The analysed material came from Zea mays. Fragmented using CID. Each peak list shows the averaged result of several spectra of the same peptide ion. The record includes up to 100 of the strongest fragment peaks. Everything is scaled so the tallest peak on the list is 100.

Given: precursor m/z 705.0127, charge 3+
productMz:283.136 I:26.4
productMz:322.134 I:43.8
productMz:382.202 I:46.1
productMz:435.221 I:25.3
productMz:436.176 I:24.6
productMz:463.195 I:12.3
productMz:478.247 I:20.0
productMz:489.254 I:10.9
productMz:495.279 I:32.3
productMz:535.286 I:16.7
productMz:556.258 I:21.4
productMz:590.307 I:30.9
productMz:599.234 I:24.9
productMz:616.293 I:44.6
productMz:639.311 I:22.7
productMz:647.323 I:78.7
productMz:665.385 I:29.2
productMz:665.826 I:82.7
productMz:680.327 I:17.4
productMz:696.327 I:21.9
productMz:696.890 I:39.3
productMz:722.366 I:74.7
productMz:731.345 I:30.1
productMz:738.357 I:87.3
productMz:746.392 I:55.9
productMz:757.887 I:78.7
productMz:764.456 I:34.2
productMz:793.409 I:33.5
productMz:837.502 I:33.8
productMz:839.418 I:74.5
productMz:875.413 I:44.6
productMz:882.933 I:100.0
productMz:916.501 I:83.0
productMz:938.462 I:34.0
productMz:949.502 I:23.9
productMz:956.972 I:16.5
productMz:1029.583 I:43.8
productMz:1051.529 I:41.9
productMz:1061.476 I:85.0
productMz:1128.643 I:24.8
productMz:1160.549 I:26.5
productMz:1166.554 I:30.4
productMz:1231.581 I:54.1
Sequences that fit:
1. SGGFSYAIVAVGEHPYTETK 0.99
Mods: none
Molecular formula: C96H141N23O31
Calculated mass: 2112.0164 Da
Matched intensity: 50%
Cleavages seen: 11 of 19
Annotation:
int SYA 322.134
int SYAI 435.221
b5 436.176
y4 478.247
b6 599.234
y11²⁺ 616.293
y12²⁺ 665.826
y13²⁺ 722.366
y6 738.357
y14²⁺ 757.887
y15²⁺ 839.418
y7 875.413
y16²⁺ 882.933
y9 1061.476
y10 1160.549
y11 1231.581